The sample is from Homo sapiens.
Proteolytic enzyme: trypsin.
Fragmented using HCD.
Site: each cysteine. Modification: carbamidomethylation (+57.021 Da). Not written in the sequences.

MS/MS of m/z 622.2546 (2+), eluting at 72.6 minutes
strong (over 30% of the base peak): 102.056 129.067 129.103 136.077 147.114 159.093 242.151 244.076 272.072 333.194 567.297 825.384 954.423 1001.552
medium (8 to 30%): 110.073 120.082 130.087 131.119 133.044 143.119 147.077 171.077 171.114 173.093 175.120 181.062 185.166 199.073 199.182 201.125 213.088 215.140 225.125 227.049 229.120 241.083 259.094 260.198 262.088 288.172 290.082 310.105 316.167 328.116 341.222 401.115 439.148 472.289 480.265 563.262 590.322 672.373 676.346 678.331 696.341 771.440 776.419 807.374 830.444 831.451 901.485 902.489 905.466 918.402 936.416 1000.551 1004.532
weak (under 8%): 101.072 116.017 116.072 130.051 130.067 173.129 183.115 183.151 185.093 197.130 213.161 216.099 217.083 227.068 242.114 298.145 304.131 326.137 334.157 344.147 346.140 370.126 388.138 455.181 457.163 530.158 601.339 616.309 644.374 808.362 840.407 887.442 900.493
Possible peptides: {"ECQ[Deamidated]EESFWK": "99%"}
Mods: deamidation on Q3 | Monoisotopic mass: 1242.4863 Da | Matched intensity: 39% | Backbone bonds with an ion: 7 of 8 | Protein match: OCIA domain-containing protein 2 (OCIAD2, Q56VL3) | Position in protein: 45-53 | Organism: Homo sapiens
Peaks accounted for:
102.056: a1
120.082: imm. F
129.103: y1-H2O
130.087: y1-NH3
133.044: imm. C(cam)
147.114: y1
159.093: imm. W
262.088: a2
272.072: b2-H2O
290.082: b2
316.167: y2-NH3
333.194: y2
370.126: internal Q[Deamidated]EE-H2O
388.138: internal Q[Deamidated]EE
401.115: b3-H2O
480.265: y3
530.158: b4-H2O
567.297: y4
678.331: y5-H2O
696.341: y5
807.374: y6-H2O
808.362: y6-NH3
825.384: y6
936.416: y7-H2O
954.423: y7